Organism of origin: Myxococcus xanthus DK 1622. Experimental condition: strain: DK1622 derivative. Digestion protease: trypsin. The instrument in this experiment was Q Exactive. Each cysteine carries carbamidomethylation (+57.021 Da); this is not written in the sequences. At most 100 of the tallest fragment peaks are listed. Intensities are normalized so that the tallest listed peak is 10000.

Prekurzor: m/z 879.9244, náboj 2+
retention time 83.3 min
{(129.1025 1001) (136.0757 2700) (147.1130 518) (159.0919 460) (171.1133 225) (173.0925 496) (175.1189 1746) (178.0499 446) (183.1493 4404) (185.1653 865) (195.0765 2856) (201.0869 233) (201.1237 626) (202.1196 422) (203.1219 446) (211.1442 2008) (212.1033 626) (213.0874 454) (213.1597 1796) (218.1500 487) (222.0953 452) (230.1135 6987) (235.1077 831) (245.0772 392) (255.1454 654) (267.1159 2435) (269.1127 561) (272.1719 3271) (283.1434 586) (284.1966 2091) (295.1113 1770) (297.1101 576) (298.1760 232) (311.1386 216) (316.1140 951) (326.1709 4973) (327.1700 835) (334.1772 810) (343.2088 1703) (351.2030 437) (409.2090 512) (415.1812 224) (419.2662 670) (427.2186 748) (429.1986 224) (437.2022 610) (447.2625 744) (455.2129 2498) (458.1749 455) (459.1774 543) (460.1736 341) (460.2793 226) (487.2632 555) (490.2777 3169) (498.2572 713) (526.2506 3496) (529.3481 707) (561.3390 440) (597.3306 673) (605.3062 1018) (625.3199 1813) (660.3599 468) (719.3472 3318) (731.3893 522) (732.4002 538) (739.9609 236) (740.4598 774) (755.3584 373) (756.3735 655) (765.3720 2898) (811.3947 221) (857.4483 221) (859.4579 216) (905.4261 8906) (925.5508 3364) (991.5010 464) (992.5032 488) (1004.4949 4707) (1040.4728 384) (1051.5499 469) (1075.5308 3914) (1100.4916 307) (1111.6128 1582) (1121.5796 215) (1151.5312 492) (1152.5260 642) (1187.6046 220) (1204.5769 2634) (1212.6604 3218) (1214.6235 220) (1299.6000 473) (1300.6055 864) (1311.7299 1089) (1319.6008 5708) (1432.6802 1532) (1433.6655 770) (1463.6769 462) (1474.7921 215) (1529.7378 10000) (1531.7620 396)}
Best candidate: TQPLDEAVWNDFAPR [0.99]
Chemical formula: C79H115N21O25 | Explained intensity: 64% | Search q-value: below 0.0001 | Source protein: Glucose-6-phosphate 1-dehydrogenase (zwf, Q1DDQ9) | Taxon: Myxococcus xanthus | Precursor neutral mass: 1757.834 Da
Fragment ions: W immonium 159.0919, int AV 171.1133, int EA-CO 173.0925, y_1 175.1189, int PL-CO 183.1493, int EA 201.0869, a_2 202.1196, int PL 211.1442, b_2-H2O 212.1033, b_2-NH3 213.0874, b_2 230.1135, int DE 245.0772, y_2-NH3 255.1454, y_2 272.1719, int DEA 316.1140, int PLD 326.1709, b_3 327.1700, y_3 343.2088, int DEAV 415.1812, int LDEA 429.1986, int PLDE 455.2129, y_4 490.2777, int PLDEA 526.2506, y_5 605.3062, int PLDEAV 625.3199, y_6 719.3472, b_7 755.3584, y_13-H2O^2 756.3735, y_13^2 765.3720, y_7 905.4261, y_8 1004.4949, y_9 1075.5308, y_10 1204.5769, y_11 1319.6008, y_12 1432.6802, y_13 1529.7378
Likely co-fragmented peptide: LVAYVTGEPALDVAALR (2+), giving b_2 213.1597, b_3 284.1966, b_4 447.2625, y_5 529.3481, y_9 925.5508, y_11 1111.6128, y_12 1212.6604, y_13 1311.7299, y_14 1474.7921